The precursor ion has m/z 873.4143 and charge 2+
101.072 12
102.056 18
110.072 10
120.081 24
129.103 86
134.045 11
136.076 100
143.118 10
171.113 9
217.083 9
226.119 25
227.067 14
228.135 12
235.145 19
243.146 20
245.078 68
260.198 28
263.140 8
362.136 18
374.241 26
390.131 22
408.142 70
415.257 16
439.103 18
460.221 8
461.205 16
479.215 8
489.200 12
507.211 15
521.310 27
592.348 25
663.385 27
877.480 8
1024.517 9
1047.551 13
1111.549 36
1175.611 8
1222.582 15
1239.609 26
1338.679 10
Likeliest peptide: EDYVQSM[Oxidation]DVAAFNKI
Match probability: 0.99
PTMs: oxidation on M7; Elemental formula: C76H116N18O27S; Monoisotopic mass: 1744.7978 Da; Precursor mass error: +9.3 ppm; Explained intensity: 77%; Neutral mass: 1744.814 Da
Peak labels: imm. Q 101.07, a(1) 102.06, imm. F 120.08, imm. Y 136.08, VA-CO internal 143.12, VA internal 171.11, a(2) 217.08, b(2)-H2O 227.07, VQ internal 228.14, YV-CO internal 235.15, NK internal 243.15, b(2) 245.08, y(2) 260.20, YV internal 263.14, y(3) 374.24, b(3)-H2O 390.13, b(3) 408.14, a(4) 479.22, b(4)-H2O 489.20, b(4) 507.21, y(4) 521.31, y(5) 592.35, y(6) 663.39, y(8) 877.48, y(9) 1024.52, y(10)-CH4SO 1047.55, y(10) 1111.55, y(11)-CH4SO 1175.61, y(11)-NH3 1222.58, y(11) 1239.61, y(12) 1338.68

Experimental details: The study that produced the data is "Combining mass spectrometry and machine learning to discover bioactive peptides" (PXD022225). The sample was obtained from Mus musculus. Peptidome map of seven metabolically active mouse tissues (liver, muscle, ileum, brain, pancreas, epididymal and subcutaneous fat) from four diabetes-research mouse groups: leptin receptor-deficient db/db versus db/+ on C57BL/KS, and C57BL/6J on low-fat versus high-fat diet, with 12 animals per group. The data were used to train a machine learning model that ranks candidate bioactive peptides, some of which were then tested for function. Experimental condition: material: brain; strain: C57BL/KS; genotype: Lepr db/+; health: lean control; time: age 15 weeks. Which protease was used? None; the peptides were measured undigested. Ions fragmented via HCD.